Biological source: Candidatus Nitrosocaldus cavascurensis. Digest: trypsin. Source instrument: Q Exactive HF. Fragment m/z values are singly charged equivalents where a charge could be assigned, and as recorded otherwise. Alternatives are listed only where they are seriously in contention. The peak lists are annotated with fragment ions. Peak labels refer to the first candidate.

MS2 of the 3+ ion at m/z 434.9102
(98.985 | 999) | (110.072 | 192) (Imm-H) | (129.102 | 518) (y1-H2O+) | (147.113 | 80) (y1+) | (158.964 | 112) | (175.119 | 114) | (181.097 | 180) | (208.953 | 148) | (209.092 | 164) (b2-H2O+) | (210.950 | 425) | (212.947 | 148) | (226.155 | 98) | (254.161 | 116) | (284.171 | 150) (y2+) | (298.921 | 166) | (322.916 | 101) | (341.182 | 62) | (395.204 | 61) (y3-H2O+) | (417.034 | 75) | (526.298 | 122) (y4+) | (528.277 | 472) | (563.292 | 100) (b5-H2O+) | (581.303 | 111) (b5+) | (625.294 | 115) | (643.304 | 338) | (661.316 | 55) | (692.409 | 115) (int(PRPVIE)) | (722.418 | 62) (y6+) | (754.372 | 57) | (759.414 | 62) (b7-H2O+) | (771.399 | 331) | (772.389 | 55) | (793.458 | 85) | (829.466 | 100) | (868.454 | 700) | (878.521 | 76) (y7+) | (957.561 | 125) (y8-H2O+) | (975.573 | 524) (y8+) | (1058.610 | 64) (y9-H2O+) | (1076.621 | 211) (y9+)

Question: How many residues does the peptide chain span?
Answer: 11 residues long.

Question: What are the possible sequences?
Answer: EPTPRPVIEHK (0.99)

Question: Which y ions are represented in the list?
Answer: y1, y2, y4, y6, y7, y8 and y9.

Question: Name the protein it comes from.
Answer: Putative cytochrome b/b6 (petB, A0A2K5AP22), residues 465 to 475.

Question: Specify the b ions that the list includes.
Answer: b5.